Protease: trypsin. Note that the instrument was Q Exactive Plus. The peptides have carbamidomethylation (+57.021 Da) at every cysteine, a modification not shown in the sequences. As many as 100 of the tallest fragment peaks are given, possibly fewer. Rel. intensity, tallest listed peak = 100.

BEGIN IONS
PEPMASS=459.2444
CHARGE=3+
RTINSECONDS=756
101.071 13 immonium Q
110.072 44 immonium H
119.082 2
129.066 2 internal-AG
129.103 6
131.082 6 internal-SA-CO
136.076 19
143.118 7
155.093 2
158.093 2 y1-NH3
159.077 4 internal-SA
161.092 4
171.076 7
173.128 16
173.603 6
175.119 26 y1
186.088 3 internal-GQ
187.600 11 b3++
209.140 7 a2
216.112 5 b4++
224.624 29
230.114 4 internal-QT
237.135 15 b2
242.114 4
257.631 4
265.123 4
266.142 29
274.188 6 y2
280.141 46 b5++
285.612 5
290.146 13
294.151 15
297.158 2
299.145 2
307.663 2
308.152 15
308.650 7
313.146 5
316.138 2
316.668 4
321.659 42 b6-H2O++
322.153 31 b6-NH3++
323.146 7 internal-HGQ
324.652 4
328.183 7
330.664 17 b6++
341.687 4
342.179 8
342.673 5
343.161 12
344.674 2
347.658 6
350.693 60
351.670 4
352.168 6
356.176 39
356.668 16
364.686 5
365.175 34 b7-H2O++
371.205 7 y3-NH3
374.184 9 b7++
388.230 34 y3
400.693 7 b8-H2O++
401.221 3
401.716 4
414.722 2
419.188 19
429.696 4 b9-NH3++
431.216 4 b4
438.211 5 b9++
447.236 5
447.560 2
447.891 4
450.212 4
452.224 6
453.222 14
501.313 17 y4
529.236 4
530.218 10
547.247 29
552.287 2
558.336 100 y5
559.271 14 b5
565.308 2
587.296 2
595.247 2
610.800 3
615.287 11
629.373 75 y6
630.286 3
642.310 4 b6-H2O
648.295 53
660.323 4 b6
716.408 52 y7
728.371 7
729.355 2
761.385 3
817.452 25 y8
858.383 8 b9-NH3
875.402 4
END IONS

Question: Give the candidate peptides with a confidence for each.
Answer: HVHGQTSAGINVR [99%]
Probably mixed in: HKGEYLTQEDR, 3+, precursor 459.23. Ions: 290.15 = y2, 419.19 = y3, 452.22 = b4, 547.25 = y4, 615.29 = b5, 648.30 = y5, 728.37 = b6